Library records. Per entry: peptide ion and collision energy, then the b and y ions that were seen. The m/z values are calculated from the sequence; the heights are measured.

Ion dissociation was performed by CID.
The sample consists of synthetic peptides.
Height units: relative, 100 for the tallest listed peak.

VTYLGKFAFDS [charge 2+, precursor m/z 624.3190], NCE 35
201.123 [8%] b2
221.077 [11%] y2
357.676 [1%] y6²⁺
364.187 [14%] b3
368.145 [12%] y3
386.187 [1%] y7²⁺
405.231 [1%] b7²⁺
439.182 [3%] y4
440.750 [1%] b8²⁺
442.729 [1%] y8²⁺
477.271 [33%] b4
514.284 [3%] b9²⁺
524.261 [42%] y9²⁺
534.292 [5%] b5
571.798 [73%] b10²⁺
574.785 [3%] y10²⁺
586.251 [9%] y5
662.387 [6%] b6
714.346 [9%] y6
771.367 [100%] y7
809.456 [6%] b7
880.493 [30%] b8
884.451 [25%] y8
1027.561 [29%] b9
1047.515 [35%] y9
1142.588 [3%] b10
1148.562 [2%] y10

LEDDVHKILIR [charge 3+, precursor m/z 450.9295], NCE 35
175.119 [1%] y1
201.147 [1%] y3²⁺
243.134 [12%] b2
288.203 [1%] y2
321.737 [3%] y5²⁺
355.161 [1%] b6²⁺
358.161 [3%] b3
390.266 [1%] y6²⁺
401.287 [3%] y3
419.209 [3%] b7²⁺
439.800 [18%] y7²⁺
473.188 [3%] b4
475.751 [3%] b8²⁺
497.314 [5%] y8²⁺
514.371 [3%] y4
532.293 [2%] b9²⁺
554.827 [100%] y9²⁺
572.256 [1%] b5
588.835 [1%] b10²⁺
619.349 [42%] y10²⁺
642.466 [1%] y5
709.315 [1%] b6
779.525 [1%] y6
837.410 [1%] b7
878.593 [1%] y7
950.494 [1%] b8
1063.578 [1%] b9

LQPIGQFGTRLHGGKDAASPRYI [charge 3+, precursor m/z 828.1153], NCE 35
226.137 [1%] y3²⁺
242.150 [1%] b2
295.165 [1%] y2
318.179 [1%] y5²⁺
339.203 [1%] b3
389.216 [1%] y7²⁺
451.266 [1%] y3
452.287 [1%] b4
509.308 [1%] b5
539.288 [1%] y10²⁺
548.319 [1%] y4
567.799 [1%] y11²⁺
606.348 [1%] b11²⁺
635.351 [2%] y5
636.328 [2%] y12²⁺
637.367 [1%] b6
692.870 [1%] y13²⁺
703.389 [1%] b13²⁺
706.388 [3%] y6
731.899 [1%] b14²⁺
770.921 [4%] y14²⁺
777.425 [7%] y7
784.435 [8%] b7
795.947 [9%] b15²⁺
821.445 [1%] y15²⁺
841.457 [1%] b8
849.955 [3%] y16²⁺
853.460 [3%] b16²⁺
888.979 [1%] b17²⁺
892.452 [4%] y8
923.490 [5%] y17²⁺
924.497 [2%] b18²⁺
942.504 [1%] b9
987.519 [2%] y18²⁺
1016.030 [14%] y19²⁺
1016.540 [14%] b20²⁺
1020.547 [1%] y9
1072.572 [3%] y20²⁺
1077.569 [2%] y10
1094.590 [1%] b21²⁺
1098.605 [1%] b10
1121.098 [100%] y21²⁺
1134.590 [2%] y11
1211.690 [1%] b11
1271.649 [1%] y12
1348.748 [1%] b12
1384.733 [1%] y13
1405.770 [1%] b13
1462.791 [1%] b14

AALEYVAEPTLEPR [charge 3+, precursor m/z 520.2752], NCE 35
175.119 [4%] y1
201.111 [29%] y3²⁺
256.166 [35%] b3
272.172 [19%] y2
308.177 [1%] y5²⁺
356.703 [40%] y6²⁺
385.208 [100%] b4
401.214 [7%] y3
421.224 [41%] y7²⁺
456.743 [8%] y8²⁺
506.277 [43%] y9²⁺
514.298 [90%] y4
548.271 [55%] b5
587.809 [28%] y10²⁺
615.346 [11%] y5
647.340 [48%] b6
652.330 [16%] y11²⁺
708.872 [18%] y12²⁺
712.399 [9%] y6
718.377 [39%] b7
744.391 [3%] y13²⁺
841.441 [3%] y7
847.420 [22%] b8
912.479 [1%] y8
944.472 [1%] b9
1045.520 [1%] b10

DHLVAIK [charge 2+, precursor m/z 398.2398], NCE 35
147.113 [17%] y1
233.126 [1%] b4²⁺
253.093 [73%] b2
260.197 [6%] y2
268.645 [1%] b5²⁺
272.197 [1%] y5²⁺
331.234 [11%] y3
340.726 [79%] y6²⁺
366.177 [25%] b3
430.302 [33%] y4
465.246 [9%] b4
536.283 [27%] b5
543.386 [100%] y5
649.367 [39%] b6
680.445 [1%] y6